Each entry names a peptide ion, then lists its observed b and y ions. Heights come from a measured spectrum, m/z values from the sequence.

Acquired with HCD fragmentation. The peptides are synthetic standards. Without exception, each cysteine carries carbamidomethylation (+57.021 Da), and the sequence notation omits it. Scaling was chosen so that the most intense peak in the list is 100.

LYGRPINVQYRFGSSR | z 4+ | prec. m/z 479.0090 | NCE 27
277.155 2 b2
436.722 1 y7 2+
500.752 3 y8 2+
546.294 86 y14 3+
550.286 2 y9 2+
600.648 100 y15 3+
607.307 2 y10 2+
712.376 4 y12 2+

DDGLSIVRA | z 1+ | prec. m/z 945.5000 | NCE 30
246.156 2 y2
288.083 4 b3
345.224 2 y3
401.167 2 b4
488.199 7 b5
601.283 3 b6
715.446 100 y7
830.473 37 y8
856.452 9 b8

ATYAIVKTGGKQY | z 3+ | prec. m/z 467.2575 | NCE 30
173.092 63 b2
182.081 10 y1
310.140 16 y2
336.155 21 b3
391.214 25 y7 2+
407.193 6 b4
438.235 7 y3
440.748 19 y8 2+
497.290 51 y9 2+
532.809 100 y10 2+
552.278 14 y5
614.340 78 y11 2+
653.325 44 y6
664.864 18 y12 2+
781.420 42 y7
880.489 49 y8
993.573 16 y9
1064.610 8 y10

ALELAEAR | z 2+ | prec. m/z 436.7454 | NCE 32
175.119 34 y1
185.128 56 b2
223.622 3 y4 2+
246.156 42 y2
280.164 2 y5 2+
314.171 21 b3
375.199 15 y3
446.236 49 y4
559.320 65 y5
688.362 100 y6
801.446 7 y7

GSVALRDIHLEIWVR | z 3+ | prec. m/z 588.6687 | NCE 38
145.061 4 b2
175.119 53 y1
244.129 2 b3
274.187 7 y2
315.166 4 b4
460.267 25 y3
475.264 31 b9 2+
476.772 27 y7 2+
531.806 7 b10 2+
533.314 4 y8 2+
573.351 51 y4
584.352 4 b6
596.328 14 b11 2+
668.878 3 y10 2+
699.378 100 b7
702.393 91 y5
725.420 15 y11 2+
760.938 41 y12 2+
810.473 15 y13 2+
812.462 50 b8
815.477 86 y6
949.521 18 b9
952.536 12 y7
1065.620 3 y8
1180.647 3 y9

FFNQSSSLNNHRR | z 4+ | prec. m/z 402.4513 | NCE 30
175.119 24 y1
291.665 3 y4 2+
295.144 20 b2
299.499 2 y7 3+
348.686 22 y5 2+
405.228 33 y6 2+
409.187 15 b3
448.744 96 y7 2+
492.260 100 y8 2+
535.776 28 y9 2+
537.246 8 b4

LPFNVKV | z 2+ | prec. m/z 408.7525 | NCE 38
118.086 32 y1
211.144 21 b2
246.181 100 y2
345.250 21 y3
352.211 21 y6 2+
459.293 29 y4
472.255 18 b4
606.361 38 y5
703.414 15 y6